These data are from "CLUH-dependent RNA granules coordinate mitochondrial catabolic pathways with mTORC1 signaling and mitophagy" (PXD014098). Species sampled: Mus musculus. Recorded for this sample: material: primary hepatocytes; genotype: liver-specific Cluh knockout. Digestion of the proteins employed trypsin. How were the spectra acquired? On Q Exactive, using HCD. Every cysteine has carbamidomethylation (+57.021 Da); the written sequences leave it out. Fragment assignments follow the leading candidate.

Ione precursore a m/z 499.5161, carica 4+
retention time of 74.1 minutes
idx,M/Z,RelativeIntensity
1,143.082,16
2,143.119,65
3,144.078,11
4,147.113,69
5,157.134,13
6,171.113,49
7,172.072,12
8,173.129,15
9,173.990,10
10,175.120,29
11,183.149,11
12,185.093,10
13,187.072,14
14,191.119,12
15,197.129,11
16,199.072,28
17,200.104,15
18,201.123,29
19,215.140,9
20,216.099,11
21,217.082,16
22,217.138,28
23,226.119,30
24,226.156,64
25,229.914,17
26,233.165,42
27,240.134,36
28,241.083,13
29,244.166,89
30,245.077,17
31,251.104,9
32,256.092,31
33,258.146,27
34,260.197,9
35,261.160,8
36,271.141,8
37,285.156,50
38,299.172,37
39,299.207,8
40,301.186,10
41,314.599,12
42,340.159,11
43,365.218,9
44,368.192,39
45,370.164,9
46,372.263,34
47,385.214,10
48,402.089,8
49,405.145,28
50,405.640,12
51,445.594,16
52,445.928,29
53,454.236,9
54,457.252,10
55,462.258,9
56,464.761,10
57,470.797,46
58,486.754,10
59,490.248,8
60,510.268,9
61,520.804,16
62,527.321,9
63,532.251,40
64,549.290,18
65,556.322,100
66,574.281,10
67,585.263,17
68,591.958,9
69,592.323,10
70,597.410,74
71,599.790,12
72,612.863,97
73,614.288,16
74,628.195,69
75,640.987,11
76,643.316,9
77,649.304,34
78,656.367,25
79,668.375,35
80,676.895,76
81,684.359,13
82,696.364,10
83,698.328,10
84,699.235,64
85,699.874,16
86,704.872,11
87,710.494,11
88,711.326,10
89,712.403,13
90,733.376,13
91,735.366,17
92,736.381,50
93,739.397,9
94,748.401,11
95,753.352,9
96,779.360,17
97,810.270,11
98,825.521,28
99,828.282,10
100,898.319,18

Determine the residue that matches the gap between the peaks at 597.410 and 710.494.
Observed 113.084, residue mass 113.084, matched to leucine or isoleucine (L/I).

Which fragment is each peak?
y1 +K (147.113); y3 +PK (372.263); y5 +PK (597.410); y5++ (299.207); y6 +I (710.494); y7 +D (825.521); y9++ +EV (527.321); y11++ +EE (656.367); y12++ +S (699.874); y13++ +P (748.401); b2 +NG (172.072); b3 +L (285.156); y13-H2O++ (739.397); a2 (144.078)

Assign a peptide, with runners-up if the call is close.
NGLSQPSEEEVDIPKPKK
Probability correct: 98%
Close rivals: none found

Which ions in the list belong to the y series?
y1, y3, y5, y6, y7, y9, y11, y12 and y13.